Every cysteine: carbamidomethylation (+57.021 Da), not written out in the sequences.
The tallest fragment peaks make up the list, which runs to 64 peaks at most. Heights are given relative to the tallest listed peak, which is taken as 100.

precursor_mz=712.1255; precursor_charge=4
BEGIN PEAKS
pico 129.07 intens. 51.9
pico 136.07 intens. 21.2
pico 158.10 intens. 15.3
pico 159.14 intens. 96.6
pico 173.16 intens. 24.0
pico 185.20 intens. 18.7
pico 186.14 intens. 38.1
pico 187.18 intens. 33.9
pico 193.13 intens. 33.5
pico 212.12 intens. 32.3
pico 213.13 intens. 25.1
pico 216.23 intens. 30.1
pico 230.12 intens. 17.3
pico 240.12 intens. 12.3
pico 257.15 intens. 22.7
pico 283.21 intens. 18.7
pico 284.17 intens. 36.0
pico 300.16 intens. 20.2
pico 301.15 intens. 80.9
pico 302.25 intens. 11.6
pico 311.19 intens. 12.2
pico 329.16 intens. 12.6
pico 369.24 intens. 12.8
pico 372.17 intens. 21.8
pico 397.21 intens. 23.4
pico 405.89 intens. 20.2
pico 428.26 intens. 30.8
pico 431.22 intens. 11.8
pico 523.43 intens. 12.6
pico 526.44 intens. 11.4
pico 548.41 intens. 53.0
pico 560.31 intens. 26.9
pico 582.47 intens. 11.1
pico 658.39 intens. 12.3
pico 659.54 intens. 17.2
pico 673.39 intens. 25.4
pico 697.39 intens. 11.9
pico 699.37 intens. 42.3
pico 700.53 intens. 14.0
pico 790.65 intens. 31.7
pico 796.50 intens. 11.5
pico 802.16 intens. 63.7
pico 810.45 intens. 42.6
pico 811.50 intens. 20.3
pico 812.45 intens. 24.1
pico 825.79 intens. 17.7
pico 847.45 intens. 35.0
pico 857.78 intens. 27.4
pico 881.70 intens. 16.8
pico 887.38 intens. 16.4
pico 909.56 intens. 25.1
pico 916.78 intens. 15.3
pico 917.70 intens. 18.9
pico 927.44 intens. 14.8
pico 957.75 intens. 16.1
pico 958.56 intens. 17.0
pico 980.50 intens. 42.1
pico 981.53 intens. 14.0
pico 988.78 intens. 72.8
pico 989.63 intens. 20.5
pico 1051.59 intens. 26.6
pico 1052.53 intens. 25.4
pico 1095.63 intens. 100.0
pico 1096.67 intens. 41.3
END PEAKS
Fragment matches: 431.22 is y3, 216.23 is y3^2, 560.31 is y4, 673.39 is y5, 810.45 is y6, 405.89 is y6^2, 909.56 is y7, 980.50 is y8, 1051.59 is y9, 526.44 is y9^2, 697.39 is y12^2, 790.65 is y14^2, 847.45 is y15^2, 988.78 is y18^2, 659.54 is y18^3, 802.16 is y22^3, 825.79 is y23^3, 301.15 is b3, 372.17 is b4, 158.10 is y1-17, 283.21 is b3-18, 284.17 is b3-17, 159.14 is a2, 811.50 is y6 iso1, 981.53 is y8 iso1
Likeliest peptide: SVNAAPDSKPSVIGETQLAAVHIEQQR 0.99
Monoisotopic mass: 2844.4730 Da; Precursor mass error: -0.0 ppm; Explained intensity: 46%; Bond coverage: 14 of 26; Protein match: Thioesterase (MSMEG_4698, A0R1C1); Residues: 92-118; Observed mass: 2844.473 Da

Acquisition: Source organism: Mycolicibacterium smegmatis. Conditions of this sample: material: whole cells; medium: Middlebrook 7H9; time: mid-exponential phase (OD600 0.8); genotype: nagA deletion mutant. Enzyme used for proteolysis: trypsin. Spectrometer: Orbitrap Fusion. Low-resolution MS/MS; allow 0.5 m/z on fragment masses.